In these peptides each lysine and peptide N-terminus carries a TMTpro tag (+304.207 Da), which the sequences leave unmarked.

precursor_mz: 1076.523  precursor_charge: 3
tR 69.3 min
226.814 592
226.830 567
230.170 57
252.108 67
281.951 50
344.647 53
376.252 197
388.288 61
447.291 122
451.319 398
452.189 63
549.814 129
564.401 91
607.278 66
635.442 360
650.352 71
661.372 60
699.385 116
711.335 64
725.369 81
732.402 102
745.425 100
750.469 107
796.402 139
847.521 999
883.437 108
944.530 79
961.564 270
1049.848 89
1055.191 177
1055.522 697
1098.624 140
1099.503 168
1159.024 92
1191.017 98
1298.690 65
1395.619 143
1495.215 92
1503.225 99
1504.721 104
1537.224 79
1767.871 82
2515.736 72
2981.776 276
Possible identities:
* AAM[+15.9949]MASSEGGMDIEEVAEHNPDAIK | about even
* AAMM[+15.9949]ASSEGGMDIEEVAEHNPDAIK | about even
Too few site-determining ions to place the modification firmly.
From protein: Succinate--CoA ligase [ADP-forming] subunit beta (sucC, Q6MGW1); Organism: Bdellovibrio bacteriovorus; Observed mass: 3226.547 Da
Peak labels under the best match: y1 at 451.32, y2 at 564.40, y3 at 635.44, y4 at 750.47, y5 at 847.52, y6 at 961.56, y7 at 1098.62, y7++ at 549.81, y9 at 1298.69, y10++ at 699.39, b1 at 376.25, b2 at 447.29, b4 at 725.37, b5 at 796.40, b6 at 883.44, b8 at 1099.50, b20++ at 1191.02, y6-NH3 at 944.53, b4-CH4SO at 661.37, b5-CH4SO at 732.40, b12-CH4SO at 1395.62, precursor-CH4SO+++ at 1055.19, HN internal at 252.11, AEHN internal at 452.19

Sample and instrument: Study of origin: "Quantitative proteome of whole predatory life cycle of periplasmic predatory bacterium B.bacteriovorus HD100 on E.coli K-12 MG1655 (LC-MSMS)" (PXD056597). The sample was prepared from Bdellovibrio bacteriovorus HD100. Sample details: strain: HD100 and K-12 MG1655; material: cell pellet; genotype: wild type; medium: Ca/HEPES buffer. The digestion used trypsin. The mass spectrometer was Orbitrap Fusion Lumos.